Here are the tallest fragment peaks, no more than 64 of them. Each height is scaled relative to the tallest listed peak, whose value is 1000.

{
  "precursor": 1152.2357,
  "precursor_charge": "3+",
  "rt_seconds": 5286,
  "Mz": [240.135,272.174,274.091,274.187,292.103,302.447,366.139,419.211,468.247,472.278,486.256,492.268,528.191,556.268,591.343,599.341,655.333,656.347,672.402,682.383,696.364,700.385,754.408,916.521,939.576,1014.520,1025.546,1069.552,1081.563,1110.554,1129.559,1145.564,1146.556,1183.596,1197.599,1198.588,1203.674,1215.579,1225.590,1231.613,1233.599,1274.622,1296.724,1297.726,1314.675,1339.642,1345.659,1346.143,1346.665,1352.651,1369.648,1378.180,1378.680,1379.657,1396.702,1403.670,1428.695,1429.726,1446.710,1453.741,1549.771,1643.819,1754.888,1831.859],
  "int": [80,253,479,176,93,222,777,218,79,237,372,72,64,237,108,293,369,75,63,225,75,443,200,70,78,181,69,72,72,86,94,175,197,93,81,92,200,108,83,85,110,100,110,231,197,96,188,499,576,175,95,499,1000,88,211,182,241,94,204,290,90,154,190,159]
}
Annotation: 272.174 (y2); 419.211 (y3); 468.247 (b4-H2O); 472.278 (internal-KELT); 486.256 (b4); 492.268 (y4-CH4SO); 556.268 (y4); 599.341 (b5); 655.333 (y5); 682.383 (b6-H2O); 700.385 (b6); 754.408 (y6); 1014.520 (y8); 1025.546 (b9); 1081.563 (y9-CH4SO); 1145.564 (y9); 1146.556 (parent-NH3+++); 1215.579 (y19++); 1274.622 (y10); 1369.648 (y22-NH3++); 1378.180 (y22++); 1378.680 (y22++ isotope); 1403.670 (y11); 1428.695 (y23++); 1549.771 (y25++)
Interpretation: VEKELTPEVLQEWLDELEEMM[+15.9949]LVVHM[+15.9949]PR, probability 0.90; VEKELTPEVLQEWLDELEEM[+15.9949]MLVVHM[+15.9949]PR, probability 0.05
Modifications: oxidation on M21 and oxidation on M26; Formula: C152H244N36O49S3; Precursor mass error: -0.5 ppm; Bonds covered: 14 of 27; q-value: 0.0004; From protein: Antithrombin-III (SERPINC1, P01008); Protein positions: 327-354; Taxon: Homo sapiens; Precursor neutral mass: 3453.685 Da; Residues whose order the peaks leave open: V1-K3, P7-V9, L10-L17, M21-L22, P27-R28

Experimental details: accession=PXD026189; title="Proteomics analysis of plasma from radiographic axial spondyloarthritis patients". The sample originates from Homo sapiens. Conditions of this sample: material: depleted plasma; treatment: adalimumab; clinical group: axial spondyloarthritis, non-responder. Proteolysis was carried out with trypsin. Measurements were performed with Q Exactive HF as the instrument.